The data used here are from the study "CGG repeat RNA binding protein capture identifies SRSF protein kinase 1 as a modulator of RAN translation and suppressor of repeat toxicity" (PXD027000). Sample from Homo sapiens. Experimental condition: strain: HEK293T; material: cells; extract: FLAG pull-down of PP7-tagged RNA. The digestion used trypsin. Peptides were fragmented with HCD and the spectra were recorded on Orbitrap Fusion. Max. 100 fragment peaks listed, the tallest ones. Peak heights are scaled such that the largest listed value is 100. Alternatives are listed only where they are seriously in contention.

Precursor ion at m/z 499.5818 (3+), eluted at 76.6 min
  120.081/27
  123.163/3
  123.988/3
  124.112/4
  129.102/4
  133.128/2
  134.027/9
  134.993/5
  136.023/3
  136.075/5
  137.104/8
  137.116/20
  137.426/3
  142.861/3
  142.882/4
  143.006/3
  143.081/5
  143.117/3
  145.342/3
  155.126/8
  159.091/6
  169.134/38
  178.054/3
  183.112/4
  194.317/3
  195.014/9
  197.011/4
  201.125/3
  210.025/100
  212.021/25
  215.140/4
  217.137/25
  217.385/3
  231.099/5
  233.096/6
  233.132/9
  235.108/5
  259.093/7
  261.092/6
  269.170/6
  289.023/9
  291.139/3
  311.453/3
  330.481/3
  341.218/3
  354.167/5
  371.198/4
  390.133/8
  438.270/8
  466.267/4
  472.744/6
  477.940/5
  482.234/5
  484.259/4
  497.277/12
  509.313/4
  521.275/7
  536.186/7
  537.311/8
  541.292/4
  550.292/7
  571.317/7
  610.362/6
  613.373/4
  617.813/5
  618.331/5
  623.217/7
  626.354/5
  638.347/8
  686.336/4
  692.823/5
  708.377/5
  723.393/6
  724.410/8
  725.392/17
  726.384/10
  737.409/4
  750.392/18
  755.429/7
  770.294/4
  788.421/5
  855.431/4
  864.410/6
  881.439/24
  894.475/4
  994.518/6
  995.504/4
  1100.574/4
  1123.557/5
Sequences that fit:
- LMEEIMSEK[Label:13C(6)15N(2)]ENK[Label:13C(6)15N(2)], medium
Observed mass: 1495.724 Da
Peak annotations: 137.12 is y1-H2O, 155.13 is y1, 217.14 is a2, 269.17 is y2, 750.39 is y6, 864.41 is y7-NH3, 881.44 is y7, 994.52 is y8, 1123.56 is y9